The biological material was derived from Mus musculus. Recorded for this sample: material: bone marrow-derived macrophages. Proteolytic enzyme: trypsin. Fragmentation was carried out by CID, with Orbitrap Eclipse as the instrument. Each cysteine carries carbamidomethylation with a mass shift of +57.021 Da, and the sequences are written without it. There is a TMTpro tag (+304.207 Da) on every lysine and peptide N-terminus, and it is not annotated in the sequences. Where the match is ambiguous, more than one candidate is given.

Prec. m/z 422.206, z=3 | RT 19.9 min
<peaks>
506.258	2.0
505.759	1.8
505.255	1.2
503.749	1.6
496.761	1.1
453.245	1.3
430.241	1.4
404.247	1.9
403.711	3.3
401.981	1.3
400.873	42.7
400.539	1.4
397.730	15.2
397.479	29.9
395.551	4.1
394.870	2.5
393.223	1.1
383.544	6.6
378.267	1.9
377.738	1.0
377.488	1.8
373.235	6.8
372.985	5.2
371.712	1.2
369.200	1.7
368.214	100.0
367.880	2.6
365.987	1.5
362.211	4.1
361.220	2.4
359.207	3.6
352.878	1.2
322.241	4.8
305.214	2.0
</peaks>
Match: M[Oxidation]RES[Phospho]VSR
ID confidence: very likely, 90%
Competing matches: none close
Theoretical neutral mass: 1263.5967 Da
Backbone bonds with an ion: 2 of 6
Taxon: Mus musculus
Residues the ladder does not order: M1-E3, V5-R7
Interpreted peaks: y_3 361.220 | b_3++ 369.200 | y_4-H3PO4 430.241 | b_4-H3PO4++ 403.711 | b_5-H3PO4++ 453.245 | b_6-H3PO4++ 496.761 | parent-CH4SO+++ 400.873 | intact tag 305.214